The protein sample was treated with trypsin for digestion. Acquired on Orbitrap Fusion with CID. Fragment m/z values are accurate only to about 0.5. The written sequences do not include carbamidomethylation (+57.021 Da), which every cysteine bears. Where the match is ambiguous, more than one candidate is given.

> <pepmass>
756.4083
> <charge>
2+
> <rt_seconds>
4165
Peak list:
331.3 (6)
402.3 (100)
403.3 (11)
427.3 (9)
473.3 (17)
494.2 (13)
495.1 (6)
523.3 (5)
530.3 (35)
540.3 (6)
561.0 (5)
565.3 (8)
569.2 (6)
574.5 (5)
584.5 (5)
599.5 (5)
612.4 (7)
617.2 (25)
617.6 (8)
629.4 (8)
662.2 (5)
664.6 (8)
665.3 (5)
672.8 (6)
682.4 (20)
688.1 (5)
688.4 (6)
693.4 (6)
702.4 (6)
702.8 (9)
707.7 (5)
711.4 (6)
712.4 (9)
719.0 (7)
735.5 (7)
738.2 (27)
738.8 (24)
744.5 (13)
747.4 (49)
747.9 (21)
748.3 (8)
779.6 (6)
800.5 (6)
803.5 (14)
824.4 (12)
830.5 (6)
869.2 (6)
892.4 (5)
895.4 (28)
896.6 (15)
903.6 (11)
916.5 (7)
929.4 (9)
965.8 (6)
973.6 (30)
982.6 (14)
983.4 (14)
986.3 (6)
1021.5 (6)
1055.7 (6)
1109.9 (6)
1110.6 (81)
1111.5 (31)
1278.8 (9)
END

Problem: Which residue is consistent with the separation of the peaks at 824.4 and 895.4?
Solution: A difference of 71.0 is observed; it matches alanine (A), residue mass 71.0.

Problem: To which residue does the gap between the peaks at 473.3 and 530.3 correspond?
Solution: The gap is 57.0, which matches glycine (G), residue mass 57.0.

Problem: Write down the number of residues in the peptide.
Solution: Length: 19 residues.

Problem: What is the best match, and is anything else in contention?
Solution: AAAAAAAALAAASGAPASK - 0.99

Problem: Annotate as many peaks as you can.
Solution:
* 402.3 = y4
* 473.3 = y5
* 530.3 = y6
* 617.2 = y7
* 688.4 = y8
* 830.5 = y10
* 427.3 = b6
* 569.2 = b8
* 682.4 = b9
* 824.4 = b11
* 895.4 = b12
* 982.6 = b13
* 1110.6 = b15
* 1278.8 = b17
* 735.5 = b10-H2O
* 1021.5 = b14-H2O
* 747.4 = parent-H2O++
* 403.3 = y4 13C
* 896.6 = b12 13C
* 1111.5 = b15 13C